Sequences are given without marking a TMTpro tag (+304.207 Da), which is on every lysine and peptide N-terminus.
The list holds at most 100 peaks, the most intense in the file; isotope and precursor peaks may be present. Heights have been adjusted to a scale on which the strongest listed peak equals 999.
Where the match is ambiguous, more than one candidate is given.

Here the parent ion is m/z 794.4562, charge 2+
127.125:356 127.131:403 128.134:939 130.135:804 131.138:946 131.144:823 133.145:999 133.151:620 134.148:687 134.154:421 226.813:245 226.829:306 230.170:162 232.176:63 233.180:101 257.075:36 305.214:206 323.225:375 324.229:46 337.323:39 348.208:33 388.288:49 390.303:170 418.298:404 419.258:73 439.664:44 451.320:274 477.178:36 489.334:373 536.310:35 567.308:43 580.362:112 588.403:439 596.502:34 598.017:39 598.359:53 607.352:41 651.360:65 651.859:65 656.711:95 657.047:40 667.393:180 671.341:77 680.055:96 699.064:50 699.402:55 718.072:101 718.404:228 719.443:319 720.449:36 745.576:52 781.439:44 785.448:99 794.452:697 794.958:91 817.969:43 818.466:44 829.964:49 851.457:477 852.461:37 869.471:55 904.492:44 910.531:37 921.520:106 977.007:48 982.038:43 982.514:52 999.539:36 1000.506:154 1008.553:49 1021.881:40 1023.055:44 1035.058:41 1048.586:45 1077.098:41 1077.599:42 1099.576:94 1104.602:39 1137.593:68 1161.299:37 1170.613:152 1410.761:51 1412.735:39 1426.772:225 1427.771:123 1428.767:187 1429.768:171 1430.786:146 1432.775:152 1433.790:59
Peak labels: 451.320 -> y1+ +K, 580.362 -> y2+ +E, 667.393 -> y3+ +S, 869.471 -> y4+ +W[Oxidation], 1000.506 -> y5+ +M, 1099.576 -> y6+ +V, 1170.613 -> y7+ +A, 418.298 -> b1+ +I, 489.334 -> b2+ +A, 588.403 -> b3+ +V, 719.443 -> b4+ +M, 921.520 -> b5+ +W[Oxidation], 1008.553 -> b6+ +S, 1137.593 -> b7+ +E, 851.457 -> y4-H2O+, 390.303 -> a1+, 785.448 -> precursor-H2O++, 794.452 -> precursor++, 305.214 -> whole tag, 127.125 -> reporter ion, 127.131 -> reporter ion, 128.134 -> reporter ion, 130.135 -> reporter ion, 131.138 -> reporter ion, 131.144 -> reporter ion, 133.145 -> reporter ion, 133.151 -> reporter ion, 134.148 -> reporter ion, 134.154 -> reporter ion, 720.449 -> b4+ 13C, 794.958 -> precursor++ 13C, 852.461 -> y4-H2O+ 13C
What it could be:
1. IAVMW[Oxidation]SEK - 80%
2. IAVM[Oxidation]WSEK - 20%
Measured neutral mass: 1586.898 Da

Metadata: The protein sample was treated with trypsin for digestion. The instrument used was Orbitrap Fusion Lumos.